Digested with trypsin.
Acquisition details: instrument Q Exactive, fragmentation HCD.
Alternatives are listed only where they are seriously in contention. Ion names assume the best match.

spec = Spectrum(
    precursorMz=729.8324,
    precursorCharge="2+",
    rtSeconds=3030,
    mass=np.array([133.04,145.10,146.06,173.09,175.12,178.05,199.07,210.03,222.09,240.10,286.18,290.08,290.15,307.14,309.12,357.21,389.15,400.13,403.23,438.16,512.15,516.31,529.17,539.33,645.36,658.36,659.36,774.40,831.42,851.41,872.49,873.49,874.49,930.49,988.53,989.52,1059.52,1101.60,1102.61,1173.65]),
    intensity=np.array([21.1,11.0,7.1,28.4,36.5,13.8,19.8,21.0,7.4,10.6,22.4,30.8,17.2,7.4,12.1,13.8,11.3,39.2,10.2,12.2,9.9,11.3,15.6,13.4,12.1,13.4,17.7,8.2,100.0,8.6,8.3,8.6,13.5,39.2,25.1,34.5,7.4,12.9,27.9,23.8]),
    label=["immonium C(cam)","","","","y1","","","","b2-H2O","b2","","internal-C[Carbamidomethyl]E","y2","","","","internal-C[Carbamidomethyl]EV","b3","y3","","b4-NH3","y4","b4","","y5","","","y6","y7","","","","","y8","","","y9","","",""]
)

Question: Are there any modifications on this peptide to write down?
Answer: Yes, cyclisation to pyroglutamate on the N-terminus and carbamidomethylation on C3.

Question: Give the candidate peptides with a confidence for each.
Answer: {"[Gln->pyro-Glu]-QQC[Carbamidomethyl]EVGEELIDR": 0.99}
Probably mixed in: TALAIDTIINQQR (2+), giving 173.09: b2; 286.18: b3; 357.21: b4; 658.36: y5; 872.49: y7